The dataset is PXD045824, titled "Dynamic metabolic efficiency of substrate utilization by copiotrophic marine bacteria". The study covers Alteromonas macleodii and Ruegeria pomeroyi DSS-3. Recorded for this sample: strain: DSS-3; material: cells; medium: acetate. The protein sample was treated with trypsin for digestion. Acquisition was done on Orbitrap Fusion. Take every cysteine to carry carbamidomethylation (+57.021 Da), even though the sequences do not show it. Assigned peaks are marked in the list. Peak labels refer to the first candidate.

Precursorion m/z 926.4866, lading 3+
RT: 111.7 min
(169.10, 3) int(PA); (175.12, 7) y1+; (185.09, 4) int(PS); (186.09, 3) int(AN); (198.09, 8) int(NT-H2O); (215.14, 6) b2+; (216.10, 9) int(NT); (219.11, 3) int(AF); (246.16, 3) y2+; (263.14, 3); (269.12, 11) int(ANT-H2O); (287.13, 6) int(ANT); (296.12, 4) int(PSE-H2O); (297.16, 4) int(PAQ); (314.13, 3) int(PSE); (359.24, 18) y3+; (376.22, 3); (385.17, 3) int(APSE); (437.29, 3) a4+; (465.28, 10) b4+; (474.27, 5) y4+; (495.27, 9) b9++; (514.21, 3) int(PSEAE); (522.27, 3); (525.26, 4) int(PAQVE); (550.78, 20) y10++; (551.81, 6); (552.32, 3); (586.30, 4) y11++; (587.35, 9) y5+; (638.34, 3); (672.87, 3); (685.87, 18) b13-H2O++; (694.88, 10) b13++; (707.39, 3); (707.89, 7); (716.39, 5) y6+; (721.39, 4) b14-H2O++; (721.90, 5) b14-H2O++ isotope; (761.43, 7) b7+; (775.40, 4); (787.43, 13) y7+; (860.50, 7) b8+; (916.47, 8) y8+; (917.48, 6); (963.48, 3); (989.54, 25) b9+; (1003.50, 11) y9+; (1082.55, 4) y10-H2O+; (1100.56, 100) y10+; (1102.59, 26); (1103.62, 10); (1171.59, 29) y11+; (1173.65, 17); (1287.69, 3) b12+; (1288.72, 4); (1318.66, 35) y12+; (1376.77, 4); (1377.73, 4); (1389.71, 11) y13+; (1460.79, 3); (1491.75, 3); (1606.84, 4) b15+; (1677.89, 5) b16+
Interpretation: TLIHPAQVEIANTAFAPSEAEIDLAR
Confidence: 99%
Modifications: none; Explained intensity: 80%; Cleavages seen: 19 of 25; Protein match: Citrate lyase, beta subunit (citE, Q5LXD8); Residues: 212-237; Taxon: Ruegeria pomeroyi; Observed mass: 2776.438 Da